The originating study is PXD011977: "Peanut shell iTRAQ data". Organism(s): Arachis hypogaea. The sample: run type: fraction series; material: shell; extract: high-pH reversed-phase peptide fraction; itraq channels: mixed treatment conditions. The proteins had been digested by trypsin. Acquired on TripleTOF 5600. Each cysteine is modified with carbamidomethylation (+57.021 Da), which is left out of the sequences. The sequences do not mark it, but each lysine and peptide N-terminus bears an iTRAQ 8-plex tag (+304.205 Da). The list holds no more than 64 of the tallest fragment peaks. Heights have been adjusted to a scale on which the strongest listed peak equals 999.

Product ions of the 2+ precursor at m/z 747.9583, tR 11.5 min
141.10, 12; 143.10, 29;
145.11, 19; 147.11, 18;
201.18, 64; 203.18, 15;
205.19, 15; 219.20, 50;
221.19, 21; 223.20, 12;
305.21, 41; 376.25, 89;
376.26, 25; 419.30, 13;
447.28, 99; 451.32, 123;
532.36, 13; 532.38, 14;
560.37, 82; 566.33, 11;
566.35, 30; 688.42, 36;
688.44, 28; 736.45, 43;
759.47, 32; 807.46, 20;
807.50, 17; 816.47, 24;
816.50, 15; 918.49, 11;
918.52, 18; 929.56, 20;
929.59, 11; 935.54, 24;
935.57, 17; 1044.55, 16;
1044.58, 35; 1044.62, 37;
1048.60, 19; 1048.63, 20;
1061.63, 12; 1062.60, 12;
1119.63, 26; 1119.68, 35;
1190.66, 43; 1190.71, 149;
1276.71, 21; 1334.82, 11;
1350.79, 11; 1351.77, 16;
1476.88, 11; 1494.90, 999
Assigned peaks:
- 451.32: y1
- 566.35: y2
- 736.45: y4
- 807.50: y5
- 935.54: y6
- 1048.63: y7
- 1119.68: y8
- 376.25: b1
- 447.28: b2
- 560.37: b3
- 688.42: b4
- 759.47: b5
- 816.50: b6
- 929.56: b7
- 1044.62: b8
- 918.52: y6-NH3
- 419.30: a2
- 532.38: a3
- 1494.90: p
- 305.21: whole tag
Interpretation: AAIQAGIDK
Match confidence: secure, 99%
Modifications: only the fixed ones; Calculated monoisotopic mass: 1493.9027 Da; Precursor error: -0.4 ppm; Precursor neutral mass: 1493.902 Da